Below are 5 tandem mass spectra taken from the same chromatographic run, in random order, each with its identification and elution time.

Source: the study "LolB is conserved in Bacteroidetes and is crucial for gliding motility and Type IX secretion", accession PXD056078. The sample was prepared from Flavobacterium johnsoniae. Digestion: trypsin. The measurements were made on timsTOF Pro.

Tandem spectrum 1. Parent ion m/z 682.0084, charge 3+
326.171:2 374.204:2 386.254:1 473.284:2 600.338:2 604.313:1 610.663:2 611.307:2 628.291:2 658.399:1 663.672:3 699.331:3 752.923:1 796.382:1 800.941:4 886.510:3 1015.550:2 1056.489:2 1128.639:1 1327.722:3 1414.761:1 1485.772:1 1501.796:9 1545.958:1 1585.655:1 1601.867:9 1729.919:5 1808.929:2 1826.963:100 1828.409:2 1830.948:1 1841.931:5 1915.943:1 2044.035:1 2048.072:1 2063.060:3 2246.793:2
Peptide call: GC[+57.0215]PEVSSQALEDLK[+57.0215]VQAR
How sure: 90%
Lower-ranked matches: n/a
Fragment assignments: 326.17 [int(PEV)], 473.28 [y4], 600.34 [y10(2+)], 628.29 [int(PEVSSQ)], 658.40 [y5], 800.94 [y14(2+)], 886.51 [y7], 1015.55 [y8], 1128.64 [y9], 1327.72 [y11], 1414.76 [y12], 1501.80 [y13], 1729.92 [y15], 1808.93 [y16-H2O], 1826.96 [y16]
Recorded at 33.2 min

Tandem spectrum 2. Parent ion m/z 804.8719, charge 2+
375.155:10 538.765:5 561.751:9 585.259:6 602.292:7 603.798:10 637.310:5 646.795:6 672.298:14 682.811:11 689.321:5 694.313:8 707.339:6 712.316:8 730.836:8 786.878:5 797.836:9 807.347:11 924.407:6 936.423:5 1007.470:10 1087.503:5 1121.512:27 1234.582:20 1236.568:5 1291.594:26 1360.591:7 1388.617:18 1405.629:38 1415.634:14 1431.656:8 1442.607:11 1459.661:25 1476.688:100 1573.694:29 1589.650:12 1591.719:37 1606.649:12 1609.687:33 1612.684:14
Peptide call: LTGSYYHNANLGNAN
How sure: 99%
Lower-ranked matches: n/a
Fragment assignments: 375.16 [y4], 585.26 [y6-NH3], 602.29 [y6], 637.31 [b12-H2O(2+)], 694.31 [b13-H2O(2+)], 936.42 [b8], 1007.47 [b9], 1087.50 [y10], 1121.51 [b10], 1234.58 [b11], 1291.59 [b12], 1388.62 [b13-NH3], 1405.63 [b13], 1459.66 [b14-NH3], 1476.69 [b14]
Recorded at 22.3 min

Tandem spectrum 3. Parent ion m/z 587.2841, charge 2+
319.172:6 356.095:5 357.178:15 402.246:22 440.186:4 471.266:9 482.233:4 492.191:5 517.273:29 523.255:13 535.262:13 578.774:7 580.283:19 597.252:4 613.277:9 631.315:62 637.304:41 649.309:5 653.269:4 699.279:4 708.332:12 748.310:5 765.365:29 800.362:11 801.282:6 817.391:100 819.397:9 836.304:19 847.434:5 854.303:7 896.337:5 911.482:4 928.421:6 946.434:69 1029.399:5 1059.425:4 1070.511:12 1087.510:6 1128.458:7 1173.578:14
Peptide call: NLEWNN[+0.9840]GAVR
How sure: 99%
Lower-ranked matches: n/a
Fragment assignments: 357.18 [b3], 402.25 [y4], 517.27 [y5], 578.77 [parent-NH3(2+)], 631.32 [y6], 800.36 [y7-NH3], 817.39 [y7], 928.42 [y8-H2O], 946.43 [y8]
Recorded at 27.1 min

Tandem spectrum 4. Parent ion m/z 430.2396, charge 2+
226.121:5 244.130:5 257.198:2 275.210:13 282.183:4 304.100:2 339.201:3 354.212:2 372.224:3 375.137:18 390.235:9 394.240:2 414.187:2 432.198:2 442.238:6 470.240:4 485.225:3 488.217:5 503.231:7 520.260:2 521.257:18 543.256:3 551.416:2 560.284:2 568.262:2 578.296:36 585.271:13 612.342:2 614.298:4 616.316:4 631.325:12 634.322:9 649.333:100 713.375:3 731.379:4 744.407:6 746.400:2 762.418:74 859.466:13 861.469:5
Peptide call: PLAGMDKK
How sure: 99%
Lower-ranked matches: n/a
Fragment assignments: 244.13 [int(DK)], 257.20 [y2-H2O], 275.21 [y2], 282.18 [b3], 339.20 [b4], 372.22 [y3-H2O], 390.24 [y3], 470.24 [b5], 560.28 [y5-H2O], 578.30 [y5], 585.27 [b6], 631.33 [y6-H2O], 649.33 [y6], 713.38 [b7], 744.41 [y7-H2O], 762.42 [y7], 859.47 [parent]
Recorded at 28.0 min

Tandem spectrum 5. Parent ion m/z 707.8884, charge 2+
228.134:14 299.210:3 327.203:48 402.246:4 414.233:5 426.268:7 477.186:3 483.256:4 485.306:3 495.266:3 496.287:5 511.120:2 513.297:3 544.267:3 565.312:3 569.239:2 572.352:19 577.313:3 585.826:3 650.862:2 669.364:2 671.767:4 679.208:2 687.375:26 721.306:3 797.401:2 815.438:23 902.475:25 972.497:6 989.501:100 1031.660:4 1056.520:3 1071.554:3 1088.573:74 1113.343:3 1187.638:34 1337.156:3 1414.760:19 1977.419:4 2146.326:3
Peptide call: NLVVSSQN[+0.9840]GIQVR
How sure: 99%
Lower-ranked matches: n/a
Fragment assignments: 228.13 [b2], 299.21 [a3], 327.20 [b3], 402.25 [y3], 426.27 [b4], 572.35 [y5], 650.86 [y12(2+)], 687.38 [y6], 815.44 [y7], 902.48 [y8], 989.50 [y9], 1088.57 [y10], 1187.64 [y11], 1414.76 [parent]
Recorded at 31.2 min